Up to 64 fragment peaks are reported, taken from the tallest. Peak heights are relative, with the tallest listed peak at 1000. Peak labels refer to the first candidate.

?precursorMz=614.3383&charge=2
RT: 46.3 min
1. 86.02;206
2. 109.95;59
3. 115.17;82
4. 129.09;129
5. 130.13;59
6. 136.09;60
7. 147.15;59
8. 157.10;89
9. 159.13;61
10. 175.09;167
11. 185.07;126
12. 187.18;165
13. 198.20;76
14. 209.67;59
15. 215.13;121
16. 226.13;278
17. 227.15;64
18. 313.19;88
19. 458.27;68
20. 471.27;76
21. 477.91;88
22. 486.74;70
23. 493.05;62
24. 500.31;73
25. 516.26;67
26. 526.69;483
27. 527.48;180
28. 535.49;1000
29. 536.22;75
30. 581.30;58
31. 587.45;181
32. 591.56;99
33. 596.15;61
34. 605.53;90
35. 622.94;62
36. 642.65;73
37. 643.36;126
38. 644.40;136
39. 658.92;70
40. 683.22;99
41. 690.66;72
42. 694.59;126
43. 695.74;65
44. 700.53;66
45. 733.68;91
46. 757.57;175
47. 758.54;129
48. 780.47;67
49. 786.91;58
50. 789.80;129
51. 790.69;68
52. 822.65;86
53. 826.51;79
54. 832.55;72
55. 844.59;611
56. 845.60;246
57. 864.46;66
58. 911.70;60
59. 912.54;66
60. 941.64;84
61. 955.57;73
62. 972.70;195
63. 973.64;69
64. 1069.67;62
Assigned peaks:
- 175.09: y1 +R
- 458.27: y4 +VAL
- 587.45: y5 +E
- 700.53: y6 +L
- 757.57: y7 +G
- 844.59: y8 +S
- 972.70: y9 +Q
- 1069.67: y10 +P
- 535.49: y10^2
- 159.13: b2 +AS
- 471.27: b5 +PQS
- 157.10: y1-H2O
- 826.51: y8-H2O
- 955.57: y9-NH3
- 477.91: y9-H2O^2
- 526.69: y10-H2O^2
- 500.31: a6
- 912.54: a10
- 605.53: precursor-H2O^2
- 845.60: y8 13C
- 973.64: y9 13C
Proposed peptides:
- ASPQSGLEVALR [99%]
Formula: C52H90N16O18; Calculated monoisotopic mass: 1226.6619 Da; Precursor error: +0.1 ppm; Intensity explained: 50%; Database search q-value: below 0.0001; From protein: GTPase (TGME49_204350, S8GN97); Residues: 607-618; Measured neutral mass: 1226.662 Da; Order not fixed by the main ion series: A1-S2, V9-L11

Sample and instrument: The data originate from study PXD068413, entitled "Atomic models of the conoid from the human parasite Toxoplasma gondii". Sample origin: Toxoplasma gondii. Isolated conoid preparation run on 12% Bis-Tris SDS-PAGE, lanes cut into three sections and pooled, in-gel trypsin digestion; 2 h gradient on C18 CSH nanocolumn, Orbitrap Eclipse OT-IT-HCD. The sample was digested using trypsin. Note that the instrument was Orbitrap Eclipse. Fragments were measured at unit resolution, so match them within 0.5 m/z.